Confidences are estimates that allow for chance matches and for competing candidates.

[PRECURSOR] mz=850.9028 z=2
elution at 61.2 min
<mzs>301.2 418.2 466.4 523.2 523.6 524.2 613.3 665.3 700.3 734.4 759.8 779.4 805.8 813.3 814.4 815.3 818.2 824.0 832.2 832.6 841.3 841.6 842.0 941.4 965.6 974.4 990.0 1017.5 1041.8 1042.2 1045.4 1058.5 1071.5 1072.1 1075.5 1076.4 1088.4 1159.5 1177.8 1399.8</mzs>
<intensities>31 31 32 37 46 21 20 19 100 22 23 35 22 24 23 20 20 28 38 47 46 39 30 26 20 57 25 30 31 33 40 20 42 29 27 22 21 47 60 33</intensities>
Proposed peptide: AAAEQAAAEQAAAEAAEK, probability 90%
Monoisotopic mass: 1699.8013 Da | Protein match: Rab-GAP TBC domain-containing protein (AB1Y20_022268, A0AB34JGK5) | Organism: Prymnesium parvum
Matched peaks:
  1159.5 y12
  841.6 prec-18^2
  418.2 y4
  1017.5 y10
  941.4 b10
  813.3 b9
  1088.4 y11
  613.3 b7

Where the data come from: Origin (species): Prymnesium parvum. Sample details: strain: 12B1; material: lyophilized cell pellet; extract: tryptic peptides (urea/SDS lysate). The sample was digested using trypsin. Note that the data were acquired on Orbitrap Fusion with CID fragmentation. Fragments were measured at unit resolution, so match them within 0.5 m/z.